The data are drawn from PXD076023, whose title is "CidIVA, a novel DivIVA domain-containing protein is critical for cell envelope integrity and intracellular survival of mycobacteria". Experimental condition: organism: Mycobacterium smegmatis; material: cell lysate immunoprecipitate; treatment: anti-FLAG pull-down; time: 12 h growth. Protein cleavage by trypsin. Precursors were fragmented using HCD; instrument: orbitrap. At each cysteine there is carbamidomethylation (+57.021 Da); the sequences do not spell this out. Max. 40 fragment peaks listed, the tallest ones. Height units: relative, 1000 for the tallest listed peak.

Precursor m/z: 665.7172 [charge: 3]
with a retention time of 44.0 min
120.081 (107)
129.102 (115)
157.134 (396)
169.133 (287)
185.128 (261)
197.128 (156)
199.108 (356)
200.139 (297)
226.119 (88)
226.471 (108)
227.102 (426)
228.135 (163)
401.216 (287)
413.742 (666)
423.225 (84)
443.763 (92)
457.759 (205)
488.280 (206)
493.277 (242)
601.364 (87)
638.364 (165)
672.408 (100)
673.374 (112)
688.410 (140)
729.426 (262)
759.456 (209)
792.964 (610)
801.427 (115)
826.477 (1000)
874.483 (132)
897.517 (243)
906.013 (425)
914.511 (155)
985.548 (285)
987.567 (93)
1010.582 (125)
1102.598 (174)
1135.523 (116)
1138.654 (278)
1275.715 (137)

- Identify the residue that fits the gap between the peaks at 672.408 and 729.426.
  Observed difference: 57.018. Matching residue: glycine (G). Residue mass: 57.021.

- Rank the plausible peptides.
  LAPEPVLHGALAPGAIIAER, probability 0.99

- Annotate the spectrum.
  488.28 = y4; 601.36 = y5 +I; 672.41 = y6 +A; 729.43 = y7 +G; 826.48 = y8 +P; 413.74 = y8²⁺; 897.52 = y9 +A; 1138.65 = y12 +GAL; 1275.72 = y13 +H; 638.36 = y13²⁺; 792.96 = y16²⁺ +PVL; 906.01 = y18²⁺ +PE; 185.13 = b2 +LA; 914.51 = b9; 457.76 = b9²⁺; 985.55 = b10 +A; 493.28 = b10²⁺; 157.13 = a2; 169.13 = int PV-CO; 197.13 = int PV; 199.11 = int PE-CO; 226.12 = int APG; 227.10 = int PE; 423.23 = int PEPV

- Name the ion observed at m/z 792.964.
  That peak, m/z 792.964, is y16²⁺: the last 16 residues (PVLHGALAPGAIIAER), charge 2+.

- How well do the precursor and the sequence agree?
  Taking 665.7177 as the calculated m/z, the error equals -0.8 ppm.

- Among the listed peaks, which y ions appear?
  y4, y5, y6, y7, y8, y9, y12, y13, y16 and y18.